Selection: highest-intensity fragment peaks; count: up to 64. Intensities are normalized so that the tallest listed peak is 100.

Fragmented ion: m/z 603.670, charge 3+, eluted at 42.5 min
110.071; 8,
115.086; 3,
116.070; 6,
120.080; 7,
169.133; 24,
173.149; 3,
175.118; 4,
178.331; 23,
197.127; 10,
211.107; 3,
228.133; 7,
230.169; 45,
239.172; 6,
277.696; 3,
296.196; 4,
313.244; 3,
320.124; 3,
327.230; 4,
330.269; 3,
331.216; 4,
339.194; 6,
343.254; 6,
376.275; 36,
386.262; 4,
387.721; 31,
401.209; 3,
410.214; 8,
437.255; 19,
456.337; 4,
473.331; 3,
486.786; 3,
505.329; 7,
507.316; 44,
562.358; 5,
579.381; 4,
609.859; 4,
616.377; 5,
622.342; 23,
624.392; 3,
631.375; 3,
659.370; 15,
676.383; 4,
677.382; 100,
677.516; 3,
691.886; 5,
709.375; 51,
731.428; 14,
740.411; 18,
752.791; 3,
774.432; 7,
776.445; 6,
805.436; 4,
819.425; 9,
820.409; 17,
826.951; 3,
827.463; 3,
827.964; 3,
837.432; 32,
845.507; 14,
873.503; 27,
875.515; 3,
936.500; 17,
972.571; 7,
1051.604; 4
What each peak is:
m/z 376.275: y(1) +K(tmt)
m/z 507.316: y(2) +M
m/z 622.342: y(3) +D
m/z 709.375: y(4) +S
m/z 837.432: y(5) +Q
m/z 936.500: y(6) +V
m/z 505.329: b(2) +K(tmt)F
m/z 562.358: b(3) +G
m/z 677.382: b(4) +D
m/z 339.194: b(4)(2+)
m/z 774.432: b(5) +P
m/z 387.721: b(5)(2+)
m/z 873.503: b(6) +V
m/z 437.255: b(6)(2+)
m/z 972.571: b(7) +V
m/z 486.786: b(7)(2+)
m/z 819.425: y(5)-18
m/z 820.409: y(5)-17
m/z 410.214: y(5)-18(2+)
m/z 659.370: b(4)-18
m/z 330.269: a(1)
m/z 845.507: a(6)
m/z 169.133: internal PV-28
m/z 197.127: internal PV
m/z 228.133: internal VQ
m/z 296.196: internal PVV
m/z 320.124: internal FGD
m/z 120.080: imm. F
m/z 230.169: tag ion
ID: K(tmt)FGDPVVQSDMK(tmt) [very likely]; or (tmt)-KFGDPVVQSDMK(tmt) [long shot]
The peaks do not settle the modification site.
Intensity explained: 76%; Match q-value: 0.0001; Protein match: Heat shock 70 kDa protein 1A (HSPA1A, P0DMV8); Location: 77-88; Measured neutral mass: 1807.988 Da

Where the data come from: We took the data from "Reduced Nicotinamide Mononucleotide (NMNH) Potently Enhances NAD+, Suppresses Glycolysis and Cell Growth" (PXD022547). Derived from Homo sapiens. Experimental condition: material: cultured cells. Protein digestion was performed with trypsin. MS instrument: Orbitrap Fusion Lumos | fragmentation: HCD.